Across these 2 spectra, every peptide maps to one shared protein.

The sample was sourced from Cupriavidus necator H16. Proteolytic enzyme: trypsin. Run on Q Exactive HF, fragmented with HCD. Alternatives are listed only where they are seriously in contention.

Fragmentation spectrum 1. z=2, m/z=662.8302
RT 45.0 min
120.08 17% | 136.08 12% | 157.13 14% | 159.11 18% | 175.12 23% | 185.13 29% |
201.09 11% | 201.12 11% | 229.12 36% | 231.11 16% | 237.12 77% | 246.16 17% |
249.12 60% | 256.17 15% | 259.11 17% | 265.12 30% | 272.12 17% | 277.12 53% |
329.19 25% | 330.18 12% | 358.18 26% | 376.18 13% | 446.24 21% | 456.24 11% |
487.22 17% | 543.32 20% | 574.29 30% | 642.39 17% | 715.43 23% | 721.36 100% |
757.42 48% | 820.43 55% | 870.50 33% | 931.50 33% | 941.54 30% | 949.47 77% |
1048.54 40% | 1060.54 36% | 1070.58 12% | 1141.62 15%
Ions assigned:
175.12: y1
246.16: y2
446.24: y4
574.29: y5
721.36: y6
820.43: y7
949.47: y8
1048.54: y9
277.12: b2
376.18: b3
259.11: b2-H2O
358.18: b3-H2O
487.22: b4-H2O
249.12: a2
201.09: internal AE
201.12: internal VE-CO
229.12: internal VE
272.12: internal AEA
120.08: imm F
Peptide matches:
  EFVEVFQAEAR - confident
Likely also present: LAAEAIDVTLPGR [z=2] - b2 185.13, b3 256.17, y3 329.19, b5 456.24, y5 543.32, y6 642.39, y7 757.42, y8 870.50, y9 941.54, y10 1070.58, y11 1141.62

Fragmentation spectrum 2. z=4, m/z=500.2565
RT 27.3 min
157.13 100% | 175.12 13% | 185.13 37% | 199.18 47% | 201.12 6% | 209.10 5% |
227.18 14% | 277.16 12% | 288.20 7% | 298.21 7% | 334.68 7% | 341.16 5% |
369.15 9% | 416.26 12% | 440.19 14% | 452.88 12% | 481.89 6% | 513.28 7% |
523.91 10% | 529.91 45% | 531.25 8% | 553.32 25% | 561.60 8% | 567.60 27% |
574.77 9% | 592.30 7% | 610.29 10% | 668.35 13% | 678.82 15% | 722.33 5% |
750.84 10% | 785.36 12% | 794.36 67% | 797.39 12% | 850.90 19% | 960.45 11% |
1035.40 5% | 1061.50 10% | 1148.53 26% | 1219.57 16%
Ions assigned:
175.12: y1
288.20: y2
416.26: y3
553.32: y4
277.16: y4^2+
668.35: y5
334.68: y5^2+
797.39: y6
960.45: y7
1061.50: y8
531.25: y8^2+
1148.53: y9
574.77: y9^2+
1219.57: y10
610.29: y10^2+
678.82: y11^2+
452.88: y11^3+
722.33: y12^2+
481.89: y12^3+
750.84: y13^2+
794.36: y14^2+
529.91: y14^3+
850.90: y15^2+
567.60: y15^3+
185.13: b2
298.21: b3
785.36: y14-H2O^2+
157.13: a2
199.18: internal II-CO
201.12: internal LS
209.10: internal HA
227.18: internal II
369.15: internal SGSH
Peptide matches:
  AIILSGSHASTYEDHQLR - confident

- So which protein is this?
  GMP synthase [glutamine-hydrolyzing] (guaA, Q0KA43).

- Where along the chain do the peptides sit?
  AIILSGSHASTYEDHQLR (48-65), EFVEVFQAEAR (309-319).

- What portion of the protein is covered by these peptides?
  29 of 539 amino acid residues (5%).